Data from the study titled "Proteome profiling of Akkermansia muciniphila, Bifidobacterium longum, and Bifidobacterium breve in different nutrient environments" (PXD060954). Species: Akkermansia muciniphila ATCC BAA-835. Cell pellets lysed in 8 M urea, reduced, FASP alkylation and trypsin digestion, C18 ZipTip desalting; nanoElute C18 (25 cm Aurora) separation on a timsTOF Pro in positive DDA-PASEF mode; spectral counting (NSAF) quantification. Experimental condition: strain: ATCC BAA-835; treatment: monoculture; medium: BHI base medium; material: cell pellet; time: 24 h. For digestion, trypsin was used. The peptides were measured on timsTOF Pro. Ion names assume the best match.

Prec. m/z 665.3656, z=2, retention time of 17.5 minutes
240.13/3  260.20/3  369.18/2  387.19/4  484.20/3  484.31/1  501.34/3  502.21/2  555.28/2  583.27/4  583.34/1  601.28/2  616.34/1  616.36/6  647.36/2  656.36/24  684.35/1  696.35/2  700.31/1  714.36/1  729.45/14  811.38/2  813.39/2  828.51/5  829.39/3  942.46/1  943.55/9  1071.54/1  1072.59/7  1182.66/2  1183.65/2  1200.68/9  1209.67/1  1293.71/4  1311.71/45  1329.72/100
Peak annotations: y2 +IK at 260.20; y4 +QI at 501.34; y5 +D at 616.36; y6 +L at 729.45; y7 +V at 828.51; y8 +D at 943.55; y9 +E at 1072.59; y10 +K at 1200.68; b3 +EKE at 387.19; b4 +D at 502.21; b5 +V at 601.28; b6 +L at 714.36; b7 +D at 829.39; y4-NH3 at 484.31; y10-H2O at 1182.66; y10-NH3 at 1183.65; b2-H2O at 240.13; b3-H2O at 369.18; b4-H2O at 484.20; b5-H2O at 583.27; b6-H2O at 696.35; b7-H2O at 811.38; precursor-H2O++ at 656.36; precursor at 1329.72
Best candidate: EKEDVLDQIIK
Reliability: confident, 99%
Molecular formula: C58H100N14O21; Calculated monoisotopic mass: 1328.7187 Da; Error: -1.6 ppm; Intensity explained: 77%; Protein match: Acetolactate synthase small subunit (Amuc_0809, B2UQA7); Protein's organism: Akkermansia muciniphila; Precursor neutral mass: 1328.717 Da